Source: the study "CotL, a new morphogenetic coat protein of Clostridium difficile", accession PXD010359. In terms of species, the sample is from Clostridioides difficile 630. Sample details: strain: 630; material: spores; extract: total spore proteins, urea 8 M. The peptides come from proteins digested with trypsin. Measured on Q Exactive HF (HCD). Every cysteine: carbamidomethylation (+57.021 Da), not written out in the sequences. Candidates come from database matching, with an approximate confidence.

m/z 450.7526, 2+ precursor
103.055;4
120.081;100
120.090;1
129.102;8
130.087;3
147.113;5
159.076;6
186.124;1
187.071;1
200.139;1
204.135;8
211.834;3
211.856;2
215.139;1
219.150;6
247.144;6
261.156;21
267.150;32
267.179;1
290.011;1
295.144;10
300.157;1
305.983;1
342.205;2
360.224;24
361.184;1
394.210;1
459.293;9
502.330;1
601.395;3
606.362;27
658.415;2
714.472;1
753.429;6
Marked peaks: y1 at 147.113, y2 at 204.135, y3 at 261.156, y4 at 360.224, y5 at 459.293, y6 at 606.362, y7 at 753.429, b2 at 295.144, y1-H2O at 129.102, y1-NH3 at 130.087, y2-H2O at 186.124, a2 at 267.150, int. FV-CO at 219.150, int. FV at 247.144, int. FFV at 394.210, F immonium at 120.081
Proposed peptide: FFFVVGGK, 0.99
Modified residues: none
Elemental formula: C47H65N9O9
Explained intensity: 89%
Bond coverage: 7 of 7
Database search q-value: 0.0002
From protein: Stage II sporulation protein P (spoIIP, Q182F7)
Protein positions: 253-260
Protein's organism: Clostridioides difficile
Observed mass: 899.491 Da